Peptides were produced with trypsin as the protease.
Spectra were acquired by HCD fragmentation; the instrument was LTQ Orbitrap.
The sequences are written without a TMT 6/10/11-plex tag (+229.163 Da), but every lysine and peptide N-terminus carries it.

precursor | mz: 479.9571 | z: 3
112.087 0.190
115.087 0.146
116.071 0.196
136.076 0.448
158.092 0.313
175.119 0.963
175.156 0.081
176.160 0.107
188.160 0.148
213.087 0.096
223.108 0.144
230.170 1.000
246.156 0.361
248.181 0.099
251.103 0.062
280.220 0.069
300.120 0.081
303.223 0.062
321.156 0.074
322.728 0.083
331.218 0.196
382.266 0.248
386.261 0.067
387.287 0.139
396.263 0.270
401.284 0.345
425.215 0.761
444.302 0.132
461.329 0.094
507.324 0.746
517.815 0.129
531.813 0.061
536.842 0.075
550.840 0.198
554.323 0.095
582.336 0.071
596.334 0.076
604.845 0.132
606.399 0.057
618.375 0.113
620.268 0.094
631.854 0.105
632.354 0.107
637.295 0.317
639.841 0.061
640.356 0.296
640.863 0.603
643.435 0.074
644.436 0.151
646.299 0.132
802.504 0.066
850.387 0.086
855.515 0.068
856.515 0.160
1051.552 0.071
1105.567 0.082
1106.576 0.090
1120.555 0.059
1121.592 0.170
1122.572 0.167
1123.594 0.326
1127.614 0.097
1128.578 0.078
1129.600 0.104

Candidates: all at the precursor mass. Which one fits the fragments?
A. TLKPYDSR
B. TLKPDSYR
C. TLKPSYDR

Candidate B: TLKPDSYR. The matched b and y ions number 6 for A, 9 for B and 6 for C.

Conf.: very likely
Peak identities: 112.087: imm R-NH3 | 136.076: imm Y | 158.092: y1-NH3 | 175.119: y1 | 230.170: whole tag | 300.120: int(PDS) | 303.223: a1 | 321.156: y2-NH3 | 331.218: b1 | 401.284: b3(2+) | 425.215: y3 | 444.302: b2 | 507.324: b5(2+) | 550.840: b6(2+) | 554.323: y7(2+) | 620.268: y5-NH3 | 637.295: y5